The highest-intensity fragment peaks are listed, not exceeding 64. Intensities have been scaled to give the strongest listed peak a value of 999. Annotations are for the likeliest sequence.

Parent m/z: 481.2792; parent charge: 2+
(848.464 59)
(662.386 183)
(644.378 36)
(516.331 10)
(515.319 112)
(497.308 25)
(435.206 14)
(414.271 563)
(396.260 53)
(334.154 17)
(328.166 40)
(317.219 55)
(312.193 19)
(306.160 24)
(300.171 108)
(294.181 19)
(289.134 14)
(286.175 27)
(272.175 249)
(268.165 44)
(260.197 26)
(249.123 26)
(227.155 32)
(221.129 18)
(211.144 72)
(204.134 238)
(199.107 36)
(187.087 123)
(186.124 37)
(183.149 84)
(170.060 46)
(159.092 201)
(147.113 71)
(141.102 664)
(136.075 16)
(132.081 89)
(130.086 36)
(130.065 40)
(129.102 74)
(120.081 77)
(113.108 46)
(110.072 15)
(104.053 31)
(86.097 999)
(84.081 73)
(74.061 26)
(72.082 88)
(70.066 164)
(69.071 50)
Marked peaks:
147.11: y1+
204.13: y2+
317.22: y3+
414.27: y4+
515.32: y5+
662.39: y6+
848.46: y7+
300.17: b2+
129.10: y1-H2O+
130.09: y1-NH3+
186.12: y2-H2O+
396.26: y4-H2O+
497.31: y5-H2O+
644.38: y6-H2O+
272.18: a2+
183.15: internal-PL-CO
199.11: internal-TP
211.14: internal-PL
221.13: internal-FT-CO
249.12: internal-FT
268.17: internal-PLG
294.18: internal-TPL-H2O
306.16: internal-WF-CO
312.19: internal-TPL
334.15: internal-WF
435.21: internal-WFT
70.07: P immonium
74.06: T immonium
84.08: K-NH3 immonium
86.10: L/I immonium
120.08: F immonium
159.09: W immonium
Shortlist:
1. IWFTPLGK (99%)
PTMs: none
Precursor mass error: +0.6 ppm
Intensity explained: 74%
Cleavages seen: 7 of 7
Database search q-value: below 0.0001
Precursor neutral mass: 960.544 Da
Residues the ladder does not order: none

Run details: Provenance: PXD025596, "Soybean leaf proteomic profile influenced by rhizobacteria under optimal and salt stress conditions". The sample originates from Glycine max. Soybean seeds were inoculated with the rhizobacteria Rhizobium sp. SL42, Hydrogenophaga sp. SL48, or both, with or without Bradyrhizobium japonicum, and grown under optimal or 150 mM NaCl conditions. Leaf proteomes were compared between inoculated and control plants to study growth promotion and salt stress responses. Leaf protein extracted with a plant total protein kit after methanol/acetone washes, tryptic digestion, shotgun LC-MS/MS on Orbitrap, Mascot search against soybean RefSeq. Recorded for this sample: material: leaf; setting: growth chamber, vermiculite; time: 28 days after planting. The proteins had been digested by trypsin. Instrument for these spectra: Q Exactive HF.